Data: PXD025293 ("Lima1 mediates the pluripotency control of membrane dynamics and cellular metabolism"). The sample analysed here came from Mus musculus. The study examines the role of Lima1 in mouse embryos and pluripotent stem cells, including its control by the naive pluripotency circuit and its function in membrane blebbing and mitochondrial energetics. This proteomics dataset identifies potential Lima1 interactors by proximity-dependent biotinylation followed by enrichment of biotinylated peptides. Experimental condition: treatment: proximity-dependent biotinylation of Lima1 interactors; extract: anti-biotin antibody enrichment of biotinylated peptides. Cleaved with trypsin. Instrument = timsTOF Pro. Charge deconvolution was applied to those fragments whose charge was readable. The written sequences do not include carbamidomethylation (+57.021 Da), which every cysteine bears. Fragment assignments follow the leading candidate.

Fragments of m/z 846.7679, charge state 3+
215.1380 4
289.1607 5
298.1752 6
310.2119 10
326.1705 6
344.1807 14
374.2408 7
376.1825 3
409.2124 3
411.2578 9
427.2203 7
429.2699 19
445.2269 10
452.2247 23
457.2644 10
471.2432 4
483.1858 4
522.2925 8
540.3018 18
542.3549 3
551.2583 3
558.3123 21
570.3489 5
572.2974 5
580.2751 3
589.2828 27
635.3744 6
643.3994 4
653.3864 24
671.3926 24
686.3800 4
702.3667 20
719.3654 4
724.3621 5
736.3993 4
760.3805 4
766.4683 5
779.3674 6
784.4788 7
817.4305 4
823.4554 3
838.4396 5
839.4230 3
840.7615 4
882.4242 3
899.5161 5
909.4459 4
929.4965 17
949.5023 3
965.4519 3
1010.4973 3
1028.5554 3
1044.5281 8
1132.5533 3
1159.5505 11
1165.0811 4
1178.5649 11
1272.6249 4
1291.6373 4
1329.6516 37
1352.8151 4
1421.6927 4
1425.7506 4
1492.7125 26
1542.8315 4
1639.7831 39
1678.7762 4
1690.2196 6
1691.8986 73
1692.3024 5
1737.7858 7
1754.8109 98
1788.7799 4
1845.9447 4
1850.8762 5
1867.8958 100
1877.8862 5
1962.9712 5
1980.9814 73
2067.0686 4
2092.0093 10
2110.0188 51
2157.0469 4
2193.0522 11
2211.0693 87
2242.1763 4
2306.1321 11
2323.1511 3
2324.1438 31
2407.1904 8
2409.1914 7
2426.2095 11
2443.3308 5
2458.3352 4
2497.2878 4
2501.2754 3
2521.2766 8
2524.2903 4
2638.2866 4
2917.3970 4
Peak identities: 289.16 y2 +NR; 452.22 y3 +Y; 589.28 y4 +H; 702.37 y5 +L; 929.50 y7 +NL; 1044.53 y8 +D; 1159.55 y9 +D; 580.28 y9++; 1272.62 y10 +I; 1329.65 y11 +G; 1492.71 y12 +Y; 1639.78 y13 +F; 1754.81 y14 +D; 1867.90 y15 +I; 1980.98 y16 +L; 2110.02 y17 +E; 2211.07 y18 +T; 2324.14 y19 +L; 215.14 b2 +LT; 429.27 b4 +LT; 558.31 b5 +E; 671.39 b6 +L; 784.48 b7 +I; 1737.79 y14-NH3; 1850.88 y15-NH3; 1962.97 y16-H2O; 2092.01 y17-H2O; 2193.05 y18-H2O; 2306.13 y19-H2O; 2407.19 y20-H2O; 310.21 b3-H2O; 411.26 b4-H2O; 540.30 b5-H2O; 653.39 b6-H2O; 766.47 b7-H2O; 1028.56 b9-H2O; 643.40 a6; 840.76 p-H2O+++; 326.17 internal LTE-H2O; 344.18 internal LTE; 445.23 internal TLTE; 457.26 internal LTEL; 471.24 internal ELID; 483.19 internal DFYG
Shortlist: {"LTLTELIDFYGIDDNLLHYNR": "99%"}
PTMs: none; Precursor mass error: +0.7 ppm; Matched intensity: 74%; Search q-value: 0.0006; Protein match: Swi5-dependent recombination DNA repair protein 1 homolog (Sfr1, Q8BP27); Position in protein: 291-311; Order taken from the database: L1-T2, N15-L16, N20-R21